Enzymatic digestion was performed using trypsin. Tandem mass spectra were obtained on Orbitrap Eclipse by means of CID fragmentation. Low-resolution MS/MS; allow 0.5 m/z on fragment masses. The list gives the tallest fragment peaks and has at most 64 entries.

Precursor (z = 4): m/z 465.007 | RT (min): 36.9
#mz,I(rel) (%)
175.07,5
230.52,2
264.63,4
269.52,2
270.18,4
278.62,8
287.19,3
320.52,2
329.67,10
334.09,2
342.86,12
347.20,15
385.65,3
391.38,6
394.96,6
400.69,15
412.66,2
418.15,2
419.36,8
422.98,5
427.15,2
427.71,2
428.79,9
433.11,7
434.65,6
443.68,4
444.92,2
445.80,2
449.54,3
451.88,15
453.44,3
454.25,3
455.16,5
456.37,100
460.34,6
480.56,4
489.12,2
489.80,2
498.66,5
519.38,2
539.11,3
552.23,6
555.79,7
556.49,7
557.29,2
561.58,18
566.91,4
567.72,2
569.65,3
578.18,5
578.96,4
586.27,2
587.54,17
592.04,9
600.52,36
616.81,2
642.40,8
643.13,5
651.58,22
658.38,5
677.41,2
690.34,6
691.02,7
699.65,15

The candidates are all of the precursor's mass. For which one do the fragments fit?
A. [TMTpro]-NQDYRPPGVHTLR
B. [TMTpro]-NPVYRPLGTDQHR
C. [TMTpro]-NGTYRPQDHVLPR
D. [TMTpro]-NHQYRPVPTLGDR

[TMTpro]-NHQYRPVPTLGDR, labeled D. Tally of matched b and y ions: 6 for A, 6 for B, 8 for C and 21 for D.

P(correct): 99%
Annotation: y3 = 347.20; y4 = 460.34; y6 = 658.38; y6^2 = 329.67; y10^2 = 587.54; y11^2 = 651.58; b1 = 419.36; b2 = 556.49; b2^2 = 278.62; b3^2 = 342.86; b7^2 = 600.52; b7^3 = 400.69; b9^2 = 699.65; a1 = 391.38; b2 isotope = 557.29